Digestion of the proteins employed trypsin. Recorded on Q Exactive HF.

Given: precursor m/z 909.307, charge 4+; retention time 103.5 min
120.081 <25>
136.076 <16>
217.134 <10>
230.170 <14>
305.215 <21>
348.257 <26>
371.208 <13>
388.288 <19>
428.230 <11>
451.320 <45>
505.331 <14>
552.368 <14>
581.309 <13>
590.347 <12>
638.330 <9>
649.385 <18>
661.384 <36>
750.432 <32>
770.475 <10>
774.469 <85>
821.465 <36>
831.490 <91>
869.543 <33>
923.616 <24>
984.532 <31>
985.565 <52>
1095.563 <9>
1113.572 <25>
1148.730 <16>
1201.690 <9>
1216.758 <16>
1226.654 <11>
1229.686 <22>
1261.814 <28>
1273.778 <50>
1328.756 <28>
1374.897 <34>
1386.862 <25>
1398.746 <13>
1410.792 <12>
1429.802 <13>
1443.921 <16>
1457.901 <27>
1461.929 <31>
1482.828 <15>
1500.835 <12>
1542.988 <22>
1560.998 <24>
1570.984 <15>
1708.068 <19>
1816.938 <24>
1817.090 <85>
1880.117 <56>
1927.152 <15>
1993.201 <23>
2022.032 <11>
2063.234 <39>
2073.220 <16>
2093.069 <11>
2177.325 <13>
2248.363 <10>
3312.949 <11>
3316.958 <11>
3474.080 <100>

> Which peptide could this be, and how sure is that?
1. (tmtpro)-SVK(tmtpro)PQILSVFGDIALAIGGEFK(tmtpro)K(tmtpro) | 0.99

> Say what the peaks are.
ion	m/z
b12	1880.12
y6	1273.78
y1	451.32
b7	1374.90
y11-17^2	869.54
b8	1461.93
b6	1261.81
y8	1457.90
y7	1386.86
immonium F	120.08
b9	1561.00
b3	923.62
b13	1993.20
b9-18	1542.99
tag ion	305.22
b10	1708.07
b8-18	1443.92
b5	1148.73
y5	1216.76
y9	1570.98
y13	1927.15
b15	2177.33
b16	2248.36

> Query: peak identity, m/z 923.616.
Peak m/z 923.616 -> b3: the first 3 residues (SVK), charge 1+.

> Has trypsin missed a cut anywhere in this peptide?
Uncut after K22; total 1.